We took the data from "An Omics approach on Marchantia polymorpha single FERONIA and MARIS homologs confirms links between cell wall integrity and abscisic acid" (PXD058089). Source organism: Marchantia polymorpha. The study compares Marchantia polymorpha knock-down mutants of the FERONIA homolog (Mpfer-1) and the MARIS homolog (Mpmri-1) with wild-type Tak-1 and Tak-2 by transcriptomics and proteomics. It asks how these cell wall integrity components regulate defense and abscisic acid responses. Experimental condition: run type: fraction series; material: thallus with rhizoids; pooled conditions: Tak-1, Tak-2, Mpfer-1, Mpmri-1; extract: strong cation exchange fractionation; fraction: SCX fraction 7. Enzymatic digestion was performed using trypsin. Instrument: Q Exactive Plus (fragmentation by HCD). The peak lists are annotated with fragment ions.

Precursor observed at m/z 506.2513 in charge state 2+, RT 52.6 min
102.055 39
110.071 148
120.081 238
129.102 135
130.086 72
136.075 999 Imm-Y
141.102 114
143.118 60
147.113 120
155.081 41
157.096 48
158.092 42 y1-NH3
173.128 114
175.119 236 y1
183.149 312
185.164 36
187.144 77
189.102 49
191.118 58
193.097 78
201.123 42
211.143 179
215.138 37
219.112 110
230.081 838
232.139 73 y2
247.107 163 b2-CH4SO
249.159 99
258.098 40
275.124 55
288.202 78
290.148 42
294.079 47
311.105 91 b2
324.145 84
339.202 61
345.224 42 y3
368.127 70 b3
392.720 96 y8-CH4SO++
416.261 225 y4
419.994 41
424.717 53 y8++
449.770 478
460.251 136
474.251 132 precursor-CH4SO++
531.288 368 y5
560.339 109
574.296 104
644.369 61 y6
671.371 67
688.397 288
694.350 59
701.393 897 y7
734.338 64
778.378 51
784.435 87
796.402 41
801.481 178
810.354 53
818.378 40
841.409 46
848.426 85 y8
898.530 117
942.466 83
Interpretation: YM(ox)GIDALGR 99%
Formula: C43H70N12O14S
Calculated monoisotopic mass: 1010.4855 Da
Mass error: +2.5 ppm
Intensity explained: 40%
Cleavages seen: 8 of 8
Likely interfering peptide: IPIQATIGAK/2 at m/z 506.31, with 147.11 [y1], 211.14 [b2], 560.34 [y6], 688.40 [y7], 801.48 [y8], 898.53 [y9]